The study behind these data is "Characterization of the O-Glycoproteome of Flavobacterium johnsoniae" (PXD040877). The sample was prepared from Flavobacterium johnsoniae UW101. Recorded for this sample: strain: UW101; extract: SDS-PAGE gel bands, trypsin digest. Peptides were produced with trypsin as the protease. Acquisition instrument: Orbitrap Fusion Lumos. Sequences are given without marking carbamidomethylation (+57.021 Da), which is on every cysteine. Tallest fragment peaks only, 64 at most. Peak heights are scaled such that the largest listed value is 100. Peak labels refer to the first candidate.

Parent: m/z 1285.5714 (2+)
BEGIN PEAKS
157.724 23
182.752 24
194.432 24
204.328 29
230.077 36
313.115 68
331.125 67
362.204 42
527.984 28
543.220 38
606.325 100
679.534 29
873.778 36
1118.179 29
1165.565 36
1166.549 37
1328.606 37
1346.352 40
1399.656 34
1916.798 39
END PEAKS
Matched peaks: 230.077 is b2 | 313.115 is b3-H2O | 331.125 is b3 | 362.204 is y3 | 606.325 is y5 | 1165.565 is y10 | 1328.606 is y11 | 1399.656 is y12
ID: DNTITFYSNDAYENTTNPFSQK
Certainty: 90%
Mods: none; Elemental formula: C112H160N28O42; Calculated monoisotopic mass: 2569.1245 Da; Intensity explained: 53%; Cleavages seen: 7 of 21; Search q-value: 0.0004; Observed mass: 2569.128 Da